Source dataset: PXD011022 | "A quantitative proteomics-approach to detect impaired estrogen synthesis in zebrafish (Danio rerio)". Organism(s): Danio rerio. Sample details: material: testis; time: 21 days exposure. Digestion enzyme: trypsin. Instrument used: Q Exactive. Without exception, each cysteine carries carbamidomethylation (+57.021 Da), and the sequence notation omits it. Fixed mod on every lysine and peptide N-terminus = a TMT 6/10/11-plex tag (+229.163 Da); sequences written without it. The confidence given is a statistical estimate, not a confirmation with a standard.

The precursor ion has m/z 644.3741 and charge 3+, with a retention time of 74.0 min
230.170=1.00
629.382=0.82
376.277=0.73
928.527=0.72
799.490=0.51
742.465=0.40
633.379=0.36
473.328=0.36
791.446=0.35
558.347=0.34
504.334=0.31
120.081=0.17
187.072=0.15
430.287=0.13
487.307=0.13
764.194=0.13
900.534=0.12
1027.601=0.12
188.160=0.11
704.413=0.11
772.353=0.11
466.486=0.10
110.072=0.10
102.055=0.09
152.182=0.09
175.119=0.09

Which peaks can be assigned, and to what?
y_1 +K = 376.277 | y_2 +Q = 504.334 | y_3 +E = 633.379 | y_4 +A = 704.413 | y_5 +S = 791.446 | b_2 +SL = 430.287 | b_3 +Q = 558.347 | b_4 +A = 629.382 | b_5 +L = 742.465 | b_6 +G = 799.490 | b_7 +E = 928.527 | b_8 +V = 1027.601 | y_2-17 = 487.307 | a_7 = 900.534 | int GE = 187.072 | imm E = 102.055 | intact tag = 230.170

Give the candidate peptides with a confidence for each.
SLQALGEVISAEQK
Certainty: very strong, 99%

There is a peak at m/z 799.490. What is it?
Peak at m/z 799.490, assigned b_6: the first 6 residues (SLQALG), charge 1+.

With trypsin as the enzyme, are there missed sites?
The peptide contains none.

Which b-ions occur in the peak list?
b2, b3, b4, b5, b6, b7 and b8.